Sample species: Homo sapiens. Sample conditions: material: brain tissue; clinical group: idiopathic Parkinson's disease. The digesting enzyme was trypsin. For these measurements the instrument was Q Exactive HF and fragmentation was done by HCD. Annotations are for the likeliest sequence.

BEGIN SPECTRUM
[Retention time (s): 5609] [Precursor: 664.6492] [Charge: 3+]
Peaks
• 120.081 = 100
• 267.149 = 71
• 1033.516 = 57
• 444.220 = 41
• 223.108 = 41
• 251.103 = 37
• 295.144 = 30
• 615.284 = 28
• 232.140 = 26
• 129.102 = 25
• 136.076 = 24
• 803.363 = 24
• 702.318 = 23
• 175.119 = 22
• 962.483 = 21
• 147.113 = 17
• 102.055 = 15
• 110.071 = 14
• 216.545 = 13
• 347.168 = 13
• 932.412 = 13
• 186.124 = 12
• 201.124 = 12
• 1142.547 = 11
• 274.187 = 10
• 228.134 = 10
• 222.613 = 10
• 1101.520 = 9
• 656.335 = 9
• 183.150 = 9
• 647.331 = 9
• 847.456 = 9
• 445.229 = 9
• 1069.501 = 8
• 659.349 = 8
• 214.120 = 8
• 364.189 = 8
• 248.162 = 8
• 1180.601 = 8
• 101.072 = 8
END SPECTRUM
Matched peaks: [(102.055, "Imm-E"), (136.076, "Imm-Y"), (175.119, "y_1"), (222.613, "y_4(2+)"), (223.108, "a_2"), (232.140, "y_2"), (251.103, "b_2"), (347.168, "y_3"), (364.189, "b_3"), (444.220, "y_4"), (615.284, "y_6"), (702.318, "y_7"), (803.363, "y_8"), (932.412, "y_9"), (1142.547, "y_11")]
Putative IDs:
* SYLGPGSTSPLETSGNPN(deam)GR - 98%
Modified residues: deamidation on N18 | Chemical formula: C83H130N24O33 | From protein: Sodium-dependent neutral amino acid transporter SLC6A17 (SLC6A17, Q9H1V8) | Organism: Homo sapiens | Measured neutral mass: 1990.926 Da | Residues whose order the peaks leave open: S1-Y2, G4-S9, P10-L11, G15-N16